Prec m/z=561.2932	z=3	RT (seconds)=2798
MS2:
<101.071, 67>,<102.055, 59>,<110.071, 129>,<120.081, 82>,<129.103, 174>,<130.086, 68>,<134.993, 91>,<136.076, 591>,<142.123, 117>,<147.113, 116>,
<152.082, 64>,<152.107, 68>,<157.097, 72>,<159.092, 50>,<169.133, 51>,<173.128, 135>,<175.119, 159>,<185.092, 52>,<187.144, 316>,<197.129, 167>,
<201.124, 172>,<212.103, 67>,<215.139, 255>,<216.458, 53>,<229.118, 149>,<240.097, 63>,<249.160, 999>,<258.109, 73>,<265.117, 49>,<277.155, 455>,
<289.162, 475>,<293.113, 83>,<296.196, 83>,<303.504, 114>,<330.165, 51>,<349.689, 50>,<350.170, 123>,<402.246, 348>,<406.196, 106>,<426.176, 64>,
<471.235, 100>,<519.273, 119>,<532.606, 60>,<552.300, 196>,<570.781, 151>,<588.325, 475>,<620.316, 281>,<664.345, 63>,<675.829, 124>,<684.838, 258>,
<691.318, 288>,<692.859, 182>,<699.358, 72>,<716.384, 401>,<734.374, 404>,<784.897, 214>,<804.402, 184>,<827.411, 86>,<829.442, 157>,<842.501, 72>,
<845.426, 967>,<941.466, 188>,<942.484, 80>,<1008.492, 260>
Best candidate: LTVEVAQHLGDNMVR (0.99)
Modified residues: none; Protein match: ATP synthase subunit beta (atpD, A0ABT6TWT1); Location: 42-56
Labelled peaks:
m/z 101.071: immonium Q
m/z 102.055: immonium E
m/z 110.071: immonium H
m/z 175.119: y1
m/z 187.144: a2
m/z 197.129: b2-H2O
m/z 215.139: b2
m/z 296.196: b3-H2O
m/z 330.165: internal TVE
m/z 471.235: y8^2
m/z 519.273: y4
m/z 570.781: y10^2
m/z 620.316: y11^2
m/z 675.829: y12-H2O^2
m/z 684.838: y12^2
m/z 691.318: y6
m/z 734.374: y13^2
m/z 784.897: y14^2
m/z 804.402: y7
m/z 941.466: y8

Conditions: Sample origin: Cohnella sp. A xanthan-degrading Cohnella sp. isolate from spoiled food thickener was grown on LB, glucose mineral medium or xanthan mineral medium. Culture supernatant secretomes (three biological replicates per medium) were compared by label-free proteomics to find xanthan-induced enzymes, leading to the xanthanase CspXan9 and its novel CBM66 xanthan-binding module. Experimental condition: strain: 56 VKM B-36720; genome: JAZDQE000000000; material: culture supernatant (secretome); extract: in-gel tryptic digest. Enzyme: trypsin. Acquisition details: instrument Q Exactive HF, fragmentation HCD.